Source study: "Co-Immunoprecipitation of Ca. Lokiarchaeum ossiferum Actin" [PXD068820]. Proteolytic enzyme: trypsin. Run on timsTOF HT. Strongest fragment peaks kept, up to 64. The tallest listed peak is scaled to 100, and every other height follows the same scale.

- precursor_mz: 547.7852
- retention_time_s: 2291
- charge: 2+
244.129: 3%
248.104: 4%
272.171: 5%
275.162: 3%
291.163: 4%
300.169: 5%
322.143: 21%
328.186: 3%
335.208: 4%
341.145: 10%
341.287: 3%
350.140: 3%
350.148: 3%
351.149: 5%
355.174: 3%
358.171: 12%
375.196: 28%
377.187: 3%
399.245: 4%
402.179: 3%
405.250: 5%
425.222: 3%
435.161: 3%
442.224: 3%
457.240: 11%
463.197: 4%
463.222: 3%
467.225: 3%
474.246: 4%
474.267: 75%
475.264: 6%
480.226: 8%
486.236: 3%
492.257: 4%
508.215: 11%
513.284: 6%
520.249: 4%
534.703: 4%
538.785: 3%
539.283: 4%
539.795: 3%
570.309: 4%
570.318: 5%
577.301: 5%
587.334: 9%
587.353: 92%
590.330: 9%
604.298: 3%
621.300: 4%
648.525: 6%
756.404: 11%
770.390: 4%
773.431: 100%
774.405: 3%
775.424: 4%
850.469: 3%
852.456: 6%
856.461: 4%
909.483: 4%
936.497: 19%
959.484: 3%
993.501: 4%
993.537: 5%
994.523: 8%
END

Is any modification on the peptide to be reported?
No, none to report.

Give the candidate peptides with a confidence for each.
TGYWLVNNK
Certainty: high, 99%
Alternatives: none

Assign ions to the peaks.
244.129: y2-NH3, 300.169: internal WL, 322.143: b3, 350.148: internal YW, 358.171: y3-NH3, 375.196: y3, 457.240: y4-NH3, 474.267: y4, 480.226: a4, 508.215: b4, 513.284: internal WLVN, 538.785: prec-H2O++, 539.283: prec-H2O++ M+1, 570.318: y5-NH3, 587.353: y5, 621.300: b5, 756.404: y6-NH3, 773.431: y6, 936.497: y7, 993.501: y8

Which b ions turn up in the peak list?
b3, b4 and b5.

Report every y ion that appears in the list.
y3, y4, y5, y6, y7 and y8.

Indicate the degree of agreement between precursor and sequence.
theoretical_mz=547.7851; error=+0.2 ppm.

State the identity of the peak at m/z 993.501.
The ion y8 accounts for m/z 993.501: the last 8 residues (GYWLVNNK), charge 1+.